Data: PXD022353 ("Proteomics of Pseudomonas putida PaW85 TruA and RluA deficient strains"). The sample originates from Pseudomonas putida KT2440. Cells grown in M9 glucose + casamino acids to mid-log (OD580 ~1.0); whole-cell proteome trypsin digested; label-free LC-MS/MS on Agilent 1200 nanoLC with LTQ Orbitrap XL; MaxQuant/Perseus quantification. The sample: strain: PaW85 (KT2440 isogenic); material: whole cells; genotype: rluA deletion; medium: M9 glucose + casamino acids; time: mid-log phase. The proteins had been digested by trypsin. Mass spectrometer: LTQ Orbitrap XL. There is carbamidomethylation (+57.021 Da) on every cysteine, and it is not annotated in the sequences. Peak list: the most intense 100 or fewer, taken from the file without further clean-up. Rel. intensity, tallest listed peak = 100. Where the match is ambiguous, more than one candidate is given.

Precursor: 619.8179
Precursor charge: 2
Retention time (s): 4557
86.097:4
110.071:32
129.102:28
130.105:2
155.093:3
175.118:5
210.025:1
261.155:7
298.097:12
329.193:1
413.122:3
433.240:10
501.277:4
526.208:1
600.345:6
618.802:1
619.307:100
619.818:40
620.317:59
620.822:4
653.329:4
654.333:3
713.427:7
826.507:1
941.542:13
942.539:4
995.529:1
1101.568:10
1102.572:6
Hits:
  HCDILVATPGR, probability 99%
Modified residues: only the fixed ones | Mass error: -2.0 ppm | Matched intensity: 57% | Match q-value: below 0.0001 | Source protein: ATP-dependent RNA helicase RhlB (rhlB, Q88NB7) | Position in protein: 135-145 | Neutral mass: 1237.621 Da | Stretches of unproven order: A7-T8, P9-G10
Ion assignments:
- y_1, 175.118
- y_3, 329.193
- y_5, 501.277
- y_6, 600.345
- y_7, 713.427
- y_8, 826.507
- y_9, 941.542
- y_10, 1101.568
- b_2, 298.097
- b_3, 413.122
- b_4, 526.208
- p(2+), 619.818
- immonium L/I, 86.097
- immonium H, 110.071
- p(2+)+i, 620.317
- p(2+)+2i, 620.822
- y_9+i, 942.539
- y_10+i, 1102.572